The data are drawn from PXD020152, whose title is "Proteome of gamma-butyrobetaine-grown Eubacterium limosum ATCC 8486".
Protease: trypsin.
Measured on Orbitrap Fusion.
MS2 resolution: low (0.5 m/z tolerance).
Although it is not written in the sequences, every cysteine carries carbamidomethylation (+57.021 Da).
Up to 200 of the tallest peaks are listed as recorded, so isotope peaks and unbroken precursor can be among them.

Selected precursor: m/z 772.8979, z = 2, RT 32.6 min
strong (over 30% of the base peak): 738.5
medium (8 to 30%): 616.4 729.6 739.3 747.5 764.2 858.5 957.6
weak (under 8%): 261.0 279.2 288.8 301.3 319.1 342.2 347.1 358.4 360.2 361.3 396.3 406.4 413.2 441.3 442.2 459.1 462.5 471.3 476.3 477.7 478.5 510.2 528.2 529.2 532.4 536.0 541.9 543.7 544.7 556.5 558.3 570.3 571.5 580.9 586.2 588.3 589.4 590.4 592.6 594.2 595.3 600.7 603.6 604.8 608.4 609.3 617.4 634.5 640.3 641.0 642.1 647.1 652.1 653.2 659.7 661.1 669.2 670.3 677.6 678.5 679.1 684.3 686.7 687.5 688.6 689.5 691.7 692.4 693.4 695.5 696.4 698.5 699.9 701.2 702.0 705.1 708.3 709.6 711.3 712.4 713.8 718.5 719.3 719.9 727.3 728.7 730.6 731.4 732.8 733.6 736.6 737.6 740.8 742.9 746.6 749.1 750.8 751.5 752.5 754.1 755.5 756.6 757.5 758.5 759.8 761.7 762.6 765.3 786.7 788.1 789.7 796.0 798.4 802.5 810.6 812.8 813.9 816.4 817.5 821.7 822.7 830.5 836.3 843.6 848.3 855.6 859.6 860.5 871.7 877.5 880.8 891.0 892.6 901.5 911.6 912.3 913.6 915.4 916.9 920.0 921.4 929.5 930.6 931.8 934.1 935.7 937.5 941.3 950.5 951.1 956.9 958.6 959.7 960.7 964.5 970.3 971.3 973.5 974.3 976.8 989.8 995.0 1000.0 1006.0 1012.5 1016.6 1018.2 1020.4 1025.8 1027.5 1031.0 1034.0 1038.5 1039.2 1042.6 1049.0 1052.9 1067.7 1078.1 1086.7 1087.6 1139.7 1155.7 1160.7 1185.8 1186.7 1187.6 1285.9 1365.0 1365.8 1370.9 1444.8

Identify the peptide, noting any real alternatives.
EMVVEVELPLSDGK (prob. 0.99)

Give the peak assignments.
y6	616.4
y7	729.6
y8	858.5
y9	957.6
y10	1086.7
y11	1185.8
b3	360.2
b5	588.3
b6	687.5
b7	816.4
b8	929.5
b10	1139.7
b4-H2O	441.3
b5-H2O	570.3
b8-H2O	911.6
parent-H2O 2+	764.2
b4-H2O 13C	442.2
y6 13C	617.4
b6 13C	688.6
y7 13C	730.6
b7 13C	817.5
y8 13C	859.6
b8 13C	930.6
y9 13C	958.6
y11 13C	1186.7

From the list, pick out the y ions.
y6, y7, y8, y9, y10 and y11.